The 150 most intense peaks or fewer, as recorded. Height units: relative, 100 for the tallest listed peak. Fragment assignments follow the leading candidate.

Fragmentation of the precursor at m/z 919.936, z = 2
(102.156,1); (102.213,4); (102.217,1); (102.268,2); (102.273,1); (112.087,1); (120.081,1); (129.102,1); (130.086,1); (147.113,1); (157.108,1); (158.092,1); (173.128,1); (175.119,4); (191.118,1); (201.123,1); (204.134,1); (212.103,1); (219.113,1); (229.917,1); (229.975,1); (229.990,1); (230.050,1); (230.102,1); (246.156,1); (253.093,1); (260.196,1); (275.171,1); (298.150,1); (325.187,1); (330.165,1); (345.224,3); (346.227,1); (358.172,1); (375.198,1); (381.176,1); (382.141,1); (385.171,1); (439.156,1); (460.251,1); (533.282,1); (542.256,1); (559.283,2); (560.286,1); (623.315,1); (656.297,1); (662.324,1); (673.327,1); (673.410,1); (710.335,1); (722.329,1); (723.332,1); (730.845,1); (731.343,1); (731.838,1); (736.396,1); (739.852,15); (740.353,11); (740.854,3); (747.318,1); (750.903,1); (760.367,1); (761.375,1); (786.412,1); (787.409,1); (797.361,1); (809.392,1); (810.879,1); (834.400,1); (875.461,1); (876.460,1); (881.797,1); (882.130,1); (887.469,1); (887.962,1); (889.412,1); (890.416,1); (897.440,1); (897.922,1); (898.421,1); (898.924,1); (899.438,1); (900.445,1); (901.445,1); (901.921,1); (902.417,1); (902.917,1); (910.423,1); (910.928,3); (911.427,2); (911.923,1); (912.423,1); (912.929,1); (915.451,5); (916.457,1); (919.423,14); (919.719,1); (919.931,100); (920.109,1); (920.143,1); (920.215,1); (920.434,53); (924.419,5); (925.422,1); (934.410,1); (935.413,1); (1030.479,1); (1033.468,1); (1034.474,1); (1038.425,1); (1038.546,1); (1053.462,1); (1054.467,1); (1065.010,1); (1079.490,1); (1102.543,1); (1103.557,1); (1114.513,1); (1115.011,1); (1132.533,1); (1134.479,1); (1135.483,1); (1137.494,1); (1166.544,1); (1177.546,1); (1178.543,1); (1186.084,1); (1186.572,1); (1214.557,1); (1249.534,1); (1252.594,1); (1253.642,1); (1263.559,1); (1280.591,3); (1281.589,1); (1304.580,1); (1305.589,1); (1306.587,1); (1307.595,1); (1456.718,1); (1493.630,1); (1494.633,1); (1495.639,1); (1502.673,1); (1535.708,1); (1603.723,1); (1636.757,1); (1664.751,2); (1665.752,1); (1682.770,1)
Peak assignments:
175.119: y1+
375.198: y3+
559.283: y5+
673.327: y6+
786.412: y7+
915.451: y8+
1030.479: y9+
1177.546: y10+
1306.587: y11+
810.879: y14++
219.113: b2+
533.282: b5+
662.324: b6+
809.392: b7+
924.419: b8+
1053.462: b9+
1166.544: b10+
1280.591: b11+
1535.708: b14+
1664.751: b15+
157.108: y1-H2O+
158.092: y1-NH3+
358.172: y3-NH3+
542.256: y5-NH3+
656.297: y6-NH3+
897.440: y8-H2O+
723.332: y12-NH3++
1502.673: y13-NH3+
1603.723: y14-NH3+
1263.559: b11-NH3+
191.118: a2+
1252.594: a11+
1636.757: a15+
910.928: p-H2O++
919.931: p++
212.103: internal NP
325.187: internal LNP
385.171: internal PSAQ[Deamidated]
112.087: Imm-R-NH3
120.081: Imm-F
560.286: y5+ 13C
787.409: y7+ 13C
911.427: p-H2O++ 13C
911.923: p-H2O++ 13C2
912.423: p-H2O++ 13C3
916.457: y8+ 13C
925.422: b8+ 13C
1054.467: b9+ 13C
1178.543: y10+ 13C
1281.589: b11+ 13C
1307.595: y11+ 13C
1665.752: b15+ 13C
Peptide matches: {"AFTGREFDELNPSAQ[Deamidated]R": "99%"}
Modifications: deamidation on Q15
Monoisotopic mass: 1837.8595 Da
Intensity explained: 52%
Backbone bonds with an ion: 11 of 15
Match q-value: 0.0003

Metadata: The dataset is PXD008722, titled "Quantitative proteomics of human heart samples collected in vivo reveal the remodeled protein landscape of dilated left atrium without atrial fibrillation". The sample was taken from Homo sapiens. Sample details: material: right atrium biopsy; clinical group: mitral valve regurgitation; fraction: 9. Enzyme: trypsin. For these measurements the instrument was Q Exactive and fragmentation was done by HCD.